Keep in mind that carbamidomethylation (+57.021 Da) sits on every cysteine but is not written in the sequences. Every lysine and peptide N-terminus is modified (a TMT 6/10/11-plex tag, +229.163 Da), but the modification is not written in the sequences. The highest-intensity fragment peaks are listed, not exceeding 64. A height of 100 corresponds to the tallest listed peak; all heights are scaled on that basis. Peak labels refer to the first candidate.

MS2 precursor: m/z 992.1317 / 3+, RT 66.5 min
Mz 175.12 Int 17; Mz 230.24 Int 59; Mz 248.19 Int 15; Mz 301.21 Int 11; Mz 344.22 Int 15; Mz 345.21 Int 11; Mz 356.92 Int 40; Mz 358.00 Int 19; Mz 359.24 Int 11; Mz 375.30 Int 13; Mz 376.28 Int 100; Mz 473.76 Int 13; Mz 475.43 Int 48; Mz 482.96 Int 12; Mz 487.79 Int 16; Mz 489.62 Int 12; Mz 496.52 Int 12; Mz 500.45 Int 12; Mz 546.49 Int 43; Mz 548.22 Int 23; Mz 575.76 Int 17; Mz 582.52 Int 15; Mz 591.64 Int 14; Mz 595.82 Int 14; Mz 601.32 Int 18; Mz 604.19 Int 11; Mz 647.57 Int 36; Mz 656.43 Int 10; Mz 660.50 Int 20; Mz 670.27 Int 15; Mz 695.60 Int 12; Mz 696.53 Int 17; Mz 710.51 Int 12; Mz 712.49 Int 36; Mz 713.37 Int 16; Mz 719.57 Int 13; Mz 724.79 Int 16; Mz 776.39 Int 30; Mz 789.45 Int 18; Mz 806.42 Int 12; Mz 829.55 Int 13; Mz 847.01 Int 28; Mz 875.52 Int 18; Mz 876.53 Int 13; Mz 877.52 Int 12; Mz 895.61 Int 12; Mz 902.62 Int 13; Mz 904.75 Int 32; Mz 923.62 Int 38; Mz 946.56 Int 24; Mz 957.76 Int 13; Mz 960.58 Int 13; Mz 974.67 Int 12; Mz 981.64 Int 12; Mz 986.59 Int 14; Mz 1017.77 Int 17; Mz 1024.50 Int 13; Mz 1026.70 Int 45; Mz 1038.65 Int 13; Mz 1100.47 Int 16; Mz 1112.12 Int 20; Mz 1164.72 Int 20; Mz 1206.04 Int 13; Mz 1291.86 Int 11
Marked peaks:
376.28,y1 +K
475.43,y2 +V
546.49,y3 +A
647.57,y4 +T
776.39,y5 +E
923.62,y6 +F
1038.65,y7 +D
957.76,y14++
344.22,b1 +N
500.45,b2 +R
712.49,b4 +PD
356.92,b4++
875.52,b5 +Y
974.67,b6 +V
487.79,b6++
595.82,b8++ +SE
660.50,b9++ +E
724.79,b10++ +E
789.45,b11++ +E
847.01,b12++ +D
904.75,b13++ +D
1026.70,b15++ +ED
1164.72,b17++ +FE
895.61,b13-H2O++
1206.04,b18-H2O++
946.56,a6
713.37,b4 isotope
876.53,b5 isotope
ID: NRPDYVSEEEEDDEDFETAVK
Match probability: 0.99
Theoretical neutral mass: 2973.3769 Da
Share of listed intensity explained: 58%
Backbone bonds with an ion: 19 of 20
Protein: E3 SUMO-protein ligase RanBP2 (RANBP2, P49792)
Protein positions: 2662-2682
Precursor neutral mass: 2973.373 Da
Order not fixed by the main ion series: P3-D4

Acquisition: Taxon: Homo sapiens. Protease: trypsin. Instrument: Orbitrap Fusion, HCD. MS2 resolution: low (0.5 m/z tolerance).